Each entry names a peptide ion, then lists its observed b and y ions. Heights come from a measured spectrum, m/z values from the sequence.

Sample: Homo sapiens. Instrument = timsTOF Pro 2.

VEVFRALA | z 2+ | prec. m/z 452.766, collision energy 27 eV
430.277: 55.6 "y4"
577.346: 76.9 "y5"
676.414: 79.6 "y6"
702.393: 62.9 "b6"
805.457: 100.0 "y7"
815.477: 71.3 "b7"

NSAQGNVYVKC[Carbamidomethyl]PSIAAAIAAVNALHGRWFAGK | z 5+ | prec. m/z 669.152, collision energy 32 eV
273.119: 22.9 "b3"
401.178: 43.5 "b4"
411.224: 57.7 "y7^2"
479.754: 43.1 "y8^2"
531.272: 21.7 "b10^2"
536.296: 38.2 "y9^2"
571.815: 44.6 "y10^2"
572.242: 27.7 "b6"
608.319: 46.4 "y5"
611.288: 42.7 "b11^2"
628.836: 33.7 "y11^2"
671.311: 60.7 "b7"
678.370: 50.9 "y12^2"
703.330: 40.8 "b13^2"
713.889: 58.4 "y13^2"
749.407: 100.0 "y14^2"
759.872: 32.2 "b14^2"
795.391: 30.0 "b15^2"
805.949: 81.2 "y15^2"
821.442: 50.2 "y7"
830.909: 44.2 "b16^2"
841.468: 42.3 "y16^2"
866.428: 34.8 "b17^2"
876.986: 67.8 "y17^2"
912.505: 64.1 "y18^2"
933.442: 18.3 "b9"
958.488: 34.1 "b19^2"
958.501: 40.5 "y8"
969.047: 24.0 "y19^2"
1012.563: 30.3 "y20^2"
1061.089: 43.5 "y21^2"
1061.537: 3.4 "b10"
1071.585: 24.7 "y9"
1221.568: 15.4 "b11"
1256.665: 23.2 "y11"

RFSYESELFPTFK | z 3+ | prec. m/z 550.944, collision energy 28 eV
294.181: 75.6 "y2"
304.177: 69.3 "b2"
391.209: 100.0 "b3"
492.282: 94.5 "y4"
506.740: 48.8 "b8^2"
554.272: 70.1 "b4"
639.350: 90.5 "y5"
683.315: 58.3 "b5"
752.434: 85.8 "y6"
881.477: 52.0 "y7"
899.389: 52.0 "b7"
968.509: 39.4 "y8"
1012.473: 56.7 "b8"
1159.542: 44.9 "b9"

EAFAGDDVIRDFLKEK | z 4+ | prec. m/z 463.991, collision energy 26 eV
332.705: 82.5 "y5^2"
517.334: 48.7 "y4"
574.345: 100.0 "y9^2"
631.859: 96.8 "y10^2"
664.403: 53.9 "y5"
689.372: 63.6 "y11^2"
717.883: 79.2 "y12^2"
753.402: 49.3 "y13^2"

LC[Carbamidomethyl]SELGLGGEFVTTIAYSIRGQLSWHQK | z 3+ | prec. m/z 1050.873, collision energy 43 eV
274.122: 67.6 "b2"
361.154: 54.2 "b3"
490.197: 57.0 "b4"
603.281: 87.3 "b5"
660.302: 55.6 "b6"
773.386: 68.3 "b7"
830.408: 100.0 "b8"
887.429: 33.1 "b9"
926.484: 64.1 "y7"
1016.472: 22.5 "b10"
1084.556: 45.8 "b20^2"
1139.607: 31.0 "y9"
1161.105: 15.5 "y20^2"
1189.616: 32.4 "y21^2"
1262.609: 89.5 "b12"
1274.669: 61.3 "y23^2"
1331.211: 65.5 "y24^2"
1339.723: 54.2 "y11"
1363.656: 88.7 "b13"
1395.732: 37.3 "y25^2"
1439.248: 14.1 "y26^2"
1464.704: 47.2 "b14"

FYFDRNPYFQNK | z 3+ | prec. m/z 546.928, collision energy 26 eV
261.156: 22.4 "y2"
311.139: 40.2 "b2"
389.214: 24.9 "y3"
398.703: 39.0 "y6^2"
422.193: 34.9 "b6^2"
458.207: 18.5 "b3"
536.283: 24.7 "y4"
591.289: 30.6 "y9^2"
625.785: 38.4 "b9^2"
664.823: 100.0 "y10^2"
699.346: 30.4 "y5"
746.354: 25.6 "y11^2"
746.836: 27.9 "b11^2"
796.399: 15.8 "y6"
843.378: 20.1 "b6"
940.431: 12.8 "b7"
1103.495: 11.0 "b8"

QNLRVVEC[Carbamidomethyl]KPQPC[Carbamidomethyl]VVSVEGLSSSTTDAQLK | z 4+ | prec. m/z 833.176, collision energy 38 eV
388.255: 15.9 "y3"
512.294: 21.8 "b4"
519.259: 24.0 "y10^2"
564.303: 10.1 "b9^2"
574.320: 17.3 "y5"
675.367: 24.7 "y6"
676.859: 29.2 "b11^2"
710.431: 21.8 "b6"
776.415: 26.9 "y7"
805.401: 29.8 "b13^2"
854.935: 22.4 "b14^2"
863.447: 21.3 "y8"
904.469: 23.5 "b15^2"
947.985: 25.1 "b16^2"
950.479: 12.1 "y9"
997.519: 26.0 "b17^2"
999.504: 19.1 "b8"
1037.511: 35.2 "y10"
1062.040: 24.2 "b18^2"
1090.551: 100.0 "b19^2"
1127.599: 16.6 "b9"
1147.093: 17.9 "b20^2"
1207.616: 27.8 "y12"
1277.641: 24.4 "b23^2"

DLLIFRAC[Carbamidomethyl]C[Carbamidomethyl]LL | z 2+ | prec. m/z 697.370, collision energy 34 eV
229.118: 39.8 "b2"
245.186: 43.4 "y2"
342.202: 37.6 "b3"
455.286: 61.5 "b4"
565.247: 27.4 "y4"
758.456: 31.4 "b6"
792.385: 33.6 "y6"
829.493: 24.3 "b7"
939.454: 100.0 "y7"
989.524: 28.8 "b8"
1052.538: 41.6 "y8"
1149.554: 58.4 "b9"
1165.622: 13.7 "y9"
1262.638: 40.7 "b10"

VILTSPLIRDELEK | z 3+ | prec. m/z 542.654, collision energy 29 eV
213.160: 30.6 "b2"
276.155: 23.2 "y2"
389.239: 3.2 "y3"
451.751: 27.7 "y7^2"
518.282: 18.2 "y4"
556.819: 31.1 "y9^2"
600.335: 36.9 "y10^2"
650.859: 41.7 "y11^2"
707.401: 100.0 "y12^2"
763.943: 39.9 "y13^2"
789.410: 14.9 "y6"
902.494: 20.5 "y7"
1015.578: 23.6 "y8"
1112.631: 7.4 "y9"
1199.663: 11.7 "y10"
1300.711: 14.4 "y11"

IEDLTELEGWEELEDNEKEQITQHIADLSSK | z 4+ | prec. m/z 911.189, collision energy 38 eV
243.134: 95.2 "b2"
358.161: 88.3 "b3"
471.245: 67.0 "b4"
550.291: 62.2 "y10^2"
572.293: 87.4 "b5"
620.325: 46.6 "y6"
701.335: 80.6 "b6"
733.409: 8.7 "y7"
920.974: 79.6 "y16^2"
943.462: 64.1 "b8"
1000.483: 83.5 "b9"
1099.550: 100.0 "y19^2"
1099.574: 8.7 "y10"
1350.143: 88.3 "y23^2"
1586.252: 70.8 "y27^2"

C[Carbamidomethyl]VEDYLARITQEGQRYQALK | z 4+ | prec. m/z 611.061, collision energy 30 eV
260.106: 34.0 "b2"
482.272: 70.7 "y8^2"
610.823: 100.0 "y10^2"
611.300: 95.3 "b10^2"
661.347: 22.0 "y11^2"
778.457: 7.3 "y6"

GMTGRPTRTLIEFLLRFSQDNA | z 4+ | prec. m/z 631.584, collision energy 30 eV
592.832: 43.3 "b11^2"
657.353: 100.0 "b12^2"
701.340: 32.5 "b7"
730.888: 63.8 "b13^2"
787.430: 50.0 "b14^2"
837.385: 22.5 "y7"
1063.553: 36.7 "y9"
1339.664: 3.8 "y11"

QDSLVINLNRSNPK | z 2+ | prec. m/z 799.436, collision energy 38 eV
244.166: 90.4 "y2"
331.125: 83.0 "b3"
358.208: 71.1 "y3"
444.209: 86.7 "b4"
543.277: 100.0 "b5"
715.385: 69.6 "y6"
828.469: 23.0 "y7"
883.488: 62.9 "b8"
942.512: 80.0 "y8"
1055.596: 95.6 "y9"
1154.664: 43.0 "y10"
1267.748: 33.3 "y11"

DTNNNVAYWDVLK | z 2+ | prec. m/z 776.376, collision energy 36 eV
260.197: 65.5 "y2"
445.168: 66.7 "b4"
474.292: 37.3 "y4"
559.211: 34.5 "b5"
658.279: 100.0 "b6"
660.372: 32.8 "y5"
729.316: 49.7 "b7"
823.435: 32.8 "y6"
894.472: 14.1 "y7"
993.540: 37.8 "y8"
1107.583: 26.0 "y9"
1221.626: 28.8 "y10"